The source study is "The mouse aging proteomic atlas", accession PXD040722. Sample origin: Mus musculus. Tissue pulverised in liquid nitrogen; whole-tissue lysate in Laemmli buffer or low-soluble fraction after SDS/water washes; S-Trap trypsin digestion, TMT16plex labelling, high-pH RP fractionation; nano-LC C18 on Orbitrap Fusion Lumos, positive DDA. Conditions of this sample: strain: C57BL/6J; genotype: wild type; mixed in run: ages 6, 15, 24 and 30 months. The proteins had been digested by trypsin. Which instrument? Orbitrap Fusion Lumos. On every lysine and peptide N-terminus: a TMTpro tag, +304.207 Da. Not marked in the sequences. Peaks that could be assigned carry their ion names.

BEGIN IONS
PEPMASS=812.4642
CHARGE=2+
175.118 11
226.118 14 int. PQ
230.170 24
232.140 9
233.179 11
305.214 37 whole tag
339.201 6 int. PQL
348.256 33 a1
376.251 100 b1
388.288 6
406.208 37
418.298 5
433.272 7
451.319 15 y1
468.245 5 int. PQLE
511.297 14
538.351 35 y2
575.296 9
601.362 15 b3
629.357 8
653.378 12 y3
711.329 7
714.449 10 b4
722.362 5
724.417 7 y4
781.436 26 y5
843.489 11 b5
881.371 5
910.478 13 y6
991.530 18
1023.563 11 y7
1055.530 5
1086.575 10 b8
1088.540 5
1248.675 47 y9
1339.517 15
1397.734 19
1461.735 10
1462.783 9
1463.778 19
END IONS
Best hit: APQLEGADSK
Match probability: 0.99
Lower-ranked matches: none found
Modifications: only the fixed ones; Elemental formula: C58[13C]14H120N14[15N]4O23; Calculated monoisotopic mass: 1622.9125 Da; Bond coverage: 8 of 9; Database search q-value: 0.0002; Protein: Centrosomal protein of 290 kDa (Cep290, Q6A078); Protein's organism: Mus musculus